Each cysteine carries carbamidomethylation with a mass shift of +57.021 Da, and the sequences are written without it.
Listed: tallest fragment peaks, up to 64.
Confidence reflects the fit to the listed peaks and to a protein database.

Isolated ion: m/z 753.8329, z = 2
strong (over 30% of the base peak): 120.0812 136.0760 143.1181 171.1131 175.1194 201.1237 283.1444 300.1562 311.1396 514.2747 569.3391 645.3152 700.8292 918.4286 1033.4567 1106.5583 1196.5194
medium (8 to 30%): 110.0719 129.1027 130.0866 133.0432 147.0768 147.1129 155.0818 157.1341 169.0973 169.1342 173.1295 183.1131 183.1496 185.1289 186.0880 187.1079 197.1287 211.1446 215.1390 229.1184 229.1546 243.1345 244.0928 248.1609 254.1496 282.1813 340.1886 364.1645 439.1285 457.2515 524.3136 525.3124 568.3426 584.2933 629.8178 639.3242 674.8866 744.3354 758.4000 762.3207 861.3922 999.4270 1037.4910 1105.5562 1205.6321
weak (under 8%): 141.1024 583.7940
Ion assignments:
175.1194,y1 +R
457.2515,y4 +PNA
514.2747,y5 +G
645.3152,y6 +M
758.4000,y7 +L
918.4286,y8 +C
1033.4567,y9 +D
1196.5194,y10 +Y
311.1396,b2 +FY
283.1444,a2
155.0818,int(GP)
186.0880,int(NA)
439.1285,int(YDC)
120.0812,immonium F
133.0432,immonium C(cam)
136.0760,immonium Y
Possible identities:
1. FYYDCLMGPNAR (confidence 99%)
Chemical formula: C67H95N17O19S2
Precursor mass error: +5.4 ppm
Bond coverage: 8 of 11
Observed mass: 1505.651 Da

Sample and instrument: The sample: organism: Synechococcus; treatment: cyanophage infection. The digesting enzyme was trypsin. Which instrument and fragmentation? Q Exactive and HCD.